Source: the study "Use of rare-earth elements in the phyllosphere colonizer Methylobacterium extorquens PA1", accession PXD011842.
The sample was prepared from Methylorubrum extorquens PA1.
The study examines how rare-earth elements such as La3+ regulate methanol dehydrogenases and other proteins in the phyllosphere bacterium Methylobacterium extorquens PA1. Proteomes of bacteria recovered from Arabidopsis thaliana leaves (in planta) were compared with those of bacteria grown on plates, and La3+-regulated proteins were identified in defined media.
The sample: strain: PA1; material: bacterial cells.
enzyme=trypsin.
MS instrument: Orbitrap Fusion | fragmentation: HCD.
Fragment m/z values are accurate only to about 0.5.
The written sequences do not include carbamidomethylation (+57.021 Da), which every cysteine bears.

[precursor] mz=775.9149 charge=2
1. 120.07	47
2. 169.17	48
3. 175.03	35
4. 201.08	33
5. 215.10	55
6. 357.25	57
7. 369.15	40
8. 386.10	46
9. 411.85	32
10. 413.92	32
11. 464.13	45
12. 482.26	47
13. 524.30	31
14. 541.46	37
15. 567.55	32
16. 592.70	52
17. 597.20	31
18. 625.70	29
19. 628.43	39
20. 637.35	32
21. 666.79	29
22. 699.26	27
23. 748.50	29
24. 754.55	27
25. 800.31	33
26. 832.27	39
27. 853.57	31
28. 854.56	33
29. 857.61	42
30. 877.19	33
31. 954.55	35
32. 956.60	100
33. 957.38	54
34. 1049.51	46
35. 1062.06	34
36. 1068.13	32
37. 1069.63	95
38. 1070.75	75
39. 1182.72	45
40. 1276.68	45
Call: APSLLLVDDSAFFR
Est. probability: 90%
Modified residues: none
Formula: C72H111N17O21
Calculated mass: 1549.8140 Da
Explained intensity: 34%
Cleavages seen: 6 of 13
Neutral mass: 1549.815 Da
Residues the ladder does not order: A1-P2, S3-L4, D8-F13
Identified fragments:
956.60 → y8
1069.63 → y9
1070.75 → y9 M+1
169.17 → b2
120.07 → immonium F
482.26 → b5
1182.72 → y10
857.61 → y7
369.15 → b4
175.03 → y1